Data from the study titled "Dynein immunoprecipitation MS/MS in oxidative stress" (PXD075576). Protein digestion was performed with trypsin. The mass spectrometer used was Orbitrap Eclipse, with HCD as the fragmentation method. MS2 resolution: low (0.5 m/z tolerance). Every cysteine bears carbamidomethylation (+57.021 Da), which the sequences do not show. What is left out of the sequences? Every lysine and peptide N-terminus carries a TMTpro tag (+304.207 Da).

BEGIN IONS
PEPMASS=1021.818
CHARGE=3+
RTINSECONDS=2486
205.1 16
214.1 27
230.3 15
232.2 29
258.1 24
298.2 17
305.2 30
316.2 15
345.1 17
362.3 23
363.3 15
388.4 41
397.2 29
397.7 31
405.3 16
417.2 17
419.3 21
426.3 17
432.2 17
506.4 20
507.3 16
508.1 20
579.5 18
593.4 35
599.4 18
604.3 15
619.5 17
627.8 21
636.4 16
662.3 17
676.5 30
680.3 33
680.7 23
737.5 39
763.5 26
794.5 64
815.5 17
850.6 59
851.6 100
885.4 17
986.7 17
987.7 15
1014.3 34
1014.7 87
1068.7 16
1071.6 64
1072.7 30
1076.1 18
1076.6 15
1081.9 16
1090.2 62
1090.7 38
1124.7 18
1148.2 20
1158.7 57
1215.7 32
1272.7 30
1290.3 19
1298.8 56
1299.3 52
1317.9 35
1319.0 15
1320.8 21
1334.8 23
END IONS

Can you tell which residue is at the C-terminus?
Serine, i.e. S.

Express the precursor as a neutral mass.
M = (m/z − 1.00728) × 3 = 3062.432 Da.

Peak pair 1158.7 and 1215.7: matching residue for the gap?
Peak-to-peak difference 57.0; matches glycine (G), residue mass 57.0.

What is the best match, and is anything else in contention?
GGSSSGGGYGSGGGGSSSVKGSSGEAFGSS
Confidence: very high, 99%
Not ruled out: none close

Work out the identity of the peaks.
mz,ion
232.2,y3-H2O
397.2,y4
419.3,b2
506.4,b3
593.4,b4
636.4,y7-H2O
737.5,b6 or b16++
794.5,b7
815.5,b18-H2O++
851.6,b8
885.4,y10
1014.7,b9
1071.6,b10
1072.7,b10 isotope
1090.2,b20++
1158.7,b11
1215.7,b12
1272.7,b13
1298.8,b25++
1317.9,y11
1319.0,y11 isotope